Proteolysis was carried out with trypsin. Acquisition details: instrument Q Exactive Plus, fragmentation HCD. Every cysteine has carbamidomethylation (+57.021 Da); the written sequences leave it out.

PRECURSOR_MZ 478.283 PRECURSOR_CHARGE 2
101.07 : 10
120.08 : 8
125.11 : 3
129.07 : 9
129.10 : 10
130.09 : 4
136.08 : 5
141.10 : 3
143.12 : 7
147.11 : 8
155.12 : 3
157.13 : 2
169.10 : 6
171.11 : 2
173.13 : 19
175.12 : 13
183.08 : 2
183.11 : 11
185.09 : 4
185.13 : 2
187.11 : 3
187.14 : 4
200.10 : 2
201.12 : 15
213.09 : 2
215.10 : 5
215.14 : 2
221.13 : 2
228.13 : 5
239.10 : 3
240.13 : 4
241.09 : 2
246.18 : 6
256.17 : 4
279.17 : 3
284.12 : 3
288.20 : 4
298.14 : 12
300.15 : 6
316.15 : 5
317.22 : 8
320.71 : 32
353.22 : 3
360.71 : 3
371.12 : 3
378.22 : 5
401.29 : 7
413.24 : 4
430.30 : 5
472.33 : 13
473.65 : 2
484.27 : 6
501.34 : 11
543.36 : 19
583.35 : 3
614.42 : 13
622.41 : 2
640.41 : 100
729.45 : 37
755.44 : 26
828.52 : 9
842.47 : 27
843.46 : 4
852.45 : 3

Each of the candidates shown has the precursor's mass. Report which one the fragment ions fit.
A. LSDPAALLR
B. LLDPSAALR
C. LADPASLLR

The answer is LSDPAALLR, option A. Tally of matched b and y ions: 12 for A, 3 for B and 6 for C.

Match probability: 99%
Labelled peaks:
175.12,y(1) +R
288.20,y(2) +L
401.29,y(3) +L
472.33,y(4) +A
543.36,y(5) +A
640.41,y(6) +P
320.71,y(6)^2
755.44,y(7) +D
378.22,y(7)^2
842.47,y(8) +S
201.12,b(2) +LS
316.15,b(3) +D
183.11,b(2)-H2O
298.14,b(3)-H2O
173.13,a(2)
141.10,int PA-CO
157.13,int AL-CO
169.10,int PA
185.09,int DP-CO
185.13,int AL
213.09,int DP
240.13,int PAA
256.17,int AAL
284.12,int DPA
353.22,int PAAL
Another precursor seems to contribute: GAVDLALAVK (2+, m/z 478.79): b(2) 129.07, y(1) 147.11, b(3) 228.13, y(2) 246.18, y(3) 317.22, y(4) 430.30, y(5) 501.34, y(6) 614.42, y(7) 729.45, y(8) 828.52